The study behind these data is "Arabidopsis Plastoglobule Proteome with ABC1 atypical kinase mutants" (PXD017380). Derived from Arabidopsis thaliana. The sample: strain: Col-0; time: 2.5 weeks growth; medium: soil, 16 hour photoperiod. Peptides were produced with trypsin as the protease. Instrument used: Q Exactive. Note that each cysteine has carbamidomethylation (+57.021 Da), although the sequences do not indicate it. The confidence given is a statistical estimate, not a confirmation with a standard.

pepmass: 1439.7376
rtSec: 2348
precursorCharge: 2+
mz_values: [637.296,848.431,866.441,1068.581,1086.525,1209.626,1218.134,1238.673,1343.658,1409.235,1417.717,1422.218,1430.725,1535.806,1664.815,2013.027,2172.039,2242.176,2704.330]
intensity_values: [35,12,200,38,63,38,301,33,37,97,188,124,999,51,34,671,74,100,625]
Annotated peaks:
637.30 y5+
866.44 y7+
1535.81 y13+
1218.13 y21++
1343.66 b12+
2013.03 b18+
2242.18 b20+
2704.33 b24+
848.43 y7-H2O+
1209.63 y21-NH3++
1430.73 p-H2O++
ID: LQSDNSTVNRVETLLNLDTKPYSDR, probability 0.60
Precursor neutral mass: 2877.461 Da